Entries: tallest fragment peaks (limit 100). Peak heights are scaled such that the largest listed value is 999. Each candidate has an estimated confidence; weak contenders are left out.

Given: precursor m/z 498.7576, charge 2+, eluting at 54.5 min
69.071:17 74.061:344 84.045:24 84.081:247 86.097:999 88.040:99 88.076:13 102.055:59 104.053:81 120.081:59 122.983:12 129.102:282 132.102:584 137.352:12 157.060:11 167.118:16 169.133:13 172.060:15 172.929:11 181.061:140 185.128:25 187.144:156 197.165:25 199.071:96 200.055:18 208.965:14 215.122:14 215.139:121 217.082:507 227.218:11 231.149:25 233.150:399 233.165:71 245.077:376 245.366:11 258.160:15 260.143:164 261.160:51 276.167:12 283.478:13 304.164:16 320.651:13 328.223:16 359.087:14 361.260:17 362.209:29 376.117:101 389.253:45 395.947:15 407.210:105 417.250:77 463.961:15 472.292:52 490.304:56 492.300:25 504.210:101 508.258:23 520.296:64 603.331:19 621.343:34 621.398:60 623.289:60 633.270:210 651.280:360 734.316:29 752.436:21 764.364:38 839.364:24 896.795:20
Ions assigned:
132.102 y1 +I
233.150 y2 +T
621.398 y5 +KFI
752.436 y6 +M
245.077 b2 +DE
376.117 b3 +M
504.210 b4 +K
651.280 b5 +F
764.364 b6 +I
215.139 y2-H2O
328.223 y3-H2O
633.270 b5-H2O
88.040 a1
217.082 a2
623.289 a5
233.165 int FI-CO
260.143 int MK
261.160 int FI
362.209 int FIT
389.253 int KFI
407.210 int MKF
490.304 int KFIT
520.296 int MKFI
74.061 imm T
84.045 imm E-H2O
84.081 imm K-NH3
86.097 imm L/I
102.055 imm E
104.053 imm M
120.081 imm F
Peptide: DEMKFITI (firm)
Calculated mass: 995.4998 Da
Share of listed intensity explained: 80%

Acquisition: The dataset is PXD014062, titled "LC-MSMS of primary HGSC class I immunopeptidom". The sample was prepared from Homo sapiens. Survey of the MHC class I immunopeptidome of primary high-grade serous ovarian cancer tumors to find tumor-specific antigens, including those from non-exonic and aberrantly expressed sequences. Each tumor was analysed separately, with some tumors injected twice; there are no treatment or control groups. Recorded for this sample: material: ovarian tumor tissue; clinical group: high-grade serous ovarian carcinoma; extract: MHC class I immunoprecipitated peptides (W6/32). Digestion: none; peptides measured without protease treatment. MS/MS acquired on Q Exactive HF.